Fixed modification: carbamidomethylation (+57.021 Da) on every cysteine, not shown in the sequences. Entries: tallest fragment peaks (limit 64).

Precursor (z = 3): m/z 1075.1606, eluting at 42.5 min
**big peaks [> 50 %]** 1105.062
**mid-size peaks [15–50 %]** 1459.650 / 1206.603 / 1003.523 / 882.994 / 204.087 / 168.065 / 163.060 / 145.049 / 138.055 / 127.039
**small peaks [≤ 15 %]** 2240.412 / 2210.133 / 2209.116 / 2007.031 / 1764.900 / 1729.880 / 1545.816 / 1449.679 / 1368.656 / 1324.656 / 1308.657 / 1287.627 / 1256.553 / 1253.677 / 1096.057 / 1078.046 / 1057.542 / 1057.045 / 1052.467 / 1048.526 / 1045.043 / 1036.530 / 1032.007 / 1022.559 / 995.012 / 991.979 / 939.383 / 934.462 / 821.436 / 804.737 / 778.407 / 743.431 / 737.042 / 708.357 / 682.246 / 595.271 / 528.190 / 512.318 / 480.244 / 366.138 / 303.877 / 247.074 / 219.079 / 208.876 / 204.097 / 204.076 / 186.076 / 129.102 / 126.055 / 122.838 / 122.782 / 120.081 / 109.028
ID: LIDNN[+1216.4229]KTEKEILDAFDK picked at isotope +1 (very likely, 90%)
Calculated mass: 3221.4597 Da | Explained intensity: 54% | Bonds covered: 5 of 16 | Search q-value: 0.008 | Protein match: Prosaposin (PSAP, P07602) | Position in protein: 328-344 | Order not fixed by the main ion series: L1-K6, T7-E10, A14-K17
Peak annotations: 480.244 is y4 | 595.271 is y5 | 708.357 is y6 | 821.436 is y7 | 1308.657 is y11 | 129.102 is y1-H2O | 138.055 is HexNAc fragment oxonium | 168.065 is HexNAc-2H2O oxonium | 186.076 is HexNAc-H2O oxonium | 204.087 is HexNAc oxonium | 366.138 is HexHexNAc oxonium | 528.190 is Hex2HexNAc oxonium | 737.042 is Y1+++ | 804.737 is Y2+++ | 1003.523 is Y0++ | 1105.062 is Y1++ | 1206.603 is Y2++ | 1287.627 is Y3++ | 1368.656 is Y4++ | 1449.679 is Y5++ | 2209.116 is Y1 | 120.081 is immonium F | 2210.133 is Y1 13C

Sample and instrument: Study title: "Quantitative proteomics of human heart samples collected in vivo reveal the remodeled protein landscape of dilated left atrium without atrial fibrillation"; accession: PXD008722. Taxon: Homo sapiens. Sample details: material: right atrium biopsy; clinical group: mitral valve regurgitation; fraction: 8. Digestion protease: trypsin. The fragmentation method was HCD, and the measurements were made on Q Exactive.